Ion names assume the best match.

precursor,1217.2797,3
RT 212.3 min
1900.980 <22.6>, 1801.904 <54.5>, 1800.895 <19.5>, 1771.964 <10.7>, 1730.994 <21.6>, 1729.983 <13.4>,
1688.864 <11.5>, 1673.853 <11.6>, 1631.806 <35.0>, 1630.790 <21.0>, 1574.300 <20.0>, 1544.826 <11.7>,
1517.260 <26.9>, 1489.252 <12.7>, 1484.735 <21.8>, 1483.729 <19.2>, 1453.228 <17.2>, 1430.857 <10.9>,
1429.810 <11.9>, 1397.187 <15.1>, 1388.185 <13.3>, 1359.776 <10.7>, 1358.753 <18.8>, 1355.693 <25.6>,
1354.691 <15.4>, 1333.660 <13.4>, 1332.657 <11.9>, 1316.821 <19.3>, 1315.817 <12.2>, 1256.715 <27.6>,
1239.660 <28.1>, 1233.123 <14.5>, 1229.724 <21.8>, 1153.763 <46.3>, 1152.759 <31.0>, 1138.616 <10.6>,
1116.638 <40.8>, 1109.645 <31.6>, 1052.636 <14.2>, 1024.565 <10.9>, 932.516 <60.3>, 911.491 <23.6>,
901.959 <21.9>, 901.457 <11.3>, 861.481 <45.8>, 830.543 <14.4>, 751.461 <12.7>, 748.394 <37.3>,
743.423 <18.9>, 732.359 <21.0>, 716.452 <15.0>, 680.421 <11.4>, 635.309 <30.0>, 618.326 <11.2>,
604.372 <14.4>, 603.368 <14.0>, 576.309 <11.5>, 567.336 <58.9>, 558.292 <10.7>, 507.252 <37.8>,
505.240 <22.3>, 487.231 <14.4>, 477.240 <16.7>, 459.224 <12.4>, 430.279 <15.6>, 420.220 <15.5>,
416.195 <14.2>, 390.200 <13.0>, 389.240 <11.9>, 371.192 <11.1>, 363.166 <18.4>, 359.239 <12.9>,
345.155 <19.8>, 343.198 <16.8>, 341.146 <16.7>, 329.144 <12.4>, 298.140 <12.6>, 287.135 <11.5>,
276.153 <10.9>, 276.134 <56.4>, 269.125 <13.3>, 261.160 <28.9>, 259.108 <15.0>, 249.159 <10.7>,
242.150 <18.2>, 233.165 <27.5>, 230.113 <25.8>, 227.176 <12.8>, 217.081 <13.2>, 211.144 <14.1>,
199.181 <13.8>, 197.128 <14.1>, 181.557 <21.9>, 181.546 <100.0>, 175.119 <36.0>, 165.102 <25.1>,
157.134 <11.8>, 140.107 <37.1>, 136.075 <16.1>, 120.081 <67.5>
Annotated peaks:
| m/z | ion |
|---|---|
| 175.12 | y1 +R |
| 359.24 | y2 +K[+56.0262] |
| 430.28 | y3 +A |
| 567.34 | y4 +H |
| 680.42 | y5 +I |
| 751.46 | y6 +A |
| 911.49 | y7 +C[+57.0215] |
| 1024.57 | y8 +L |
| 1138.62 | y9 +N |
| 1239.66 | y10 +T |
| 1354.69 | y11 +D |
| 1483.73 | y12 +E |
| 1630.79 | y13 +F |
| 1800.90 | y15 +GL |
| 276.13 | b2 +FQ |
| 363.17 | b3 +S |
| 505.24 | b5 +AA |
| 618.33 | b6 +I |
| 259.11 | b2-NH3 |
| 345.16 | b3-H2O |
| 416.20 | b4-H2O |
| 487.23 | b5-H2O |
| 230.11 | internal-SAA |
| 242.15 | internal-AIG |
| 269.13 | internal-QSA-H2O |
| 287.14 | internal-QSA |
| 329.14 | internal-QEA |
| 343.20 | internal-SAAI |
| 371.19 | internal-LQE |
| 390.20 | internal-LFE |
| 120.08 | immonium F |
| 136.08 | immonium Y |
| 1484.74 | y12 M+1 |
| 1631.81 | y13 M+1 |
Candidate: FQSAAIGALQEASEAYLVGLFEDTNLC[+57.0215]AIHAK[+56.0262]R
Probability correct: 90%
Other candidates: none found
Modifications: carbamidomethylation on C27 and propionylation on K32; Formula: C162H253N43O51S; Mass error: -2.0 ppm; Intensity explained: 34%; Cleavages seen: 18 of 32; Protein match: Histone H3.3 (H3-3A, P84243); Protein positions: 85-117; Precursor neutral mass: 3648.817 Da

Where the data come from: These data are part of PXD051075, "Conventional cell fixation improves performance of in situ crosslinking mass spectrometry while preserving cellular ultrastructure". The study's record names Escherichia coli and Homo sapiens. Sample details: strain: A549; material: cells; treatment: no fixation; dose: 1 mM labeling reagent; time: 30 min labeling; medium: Ham's F-12K with 10% FBS. Proteolysis was carried out with trypsin. Fragmentation: HCD; instrument: Orbitrap Eclipse.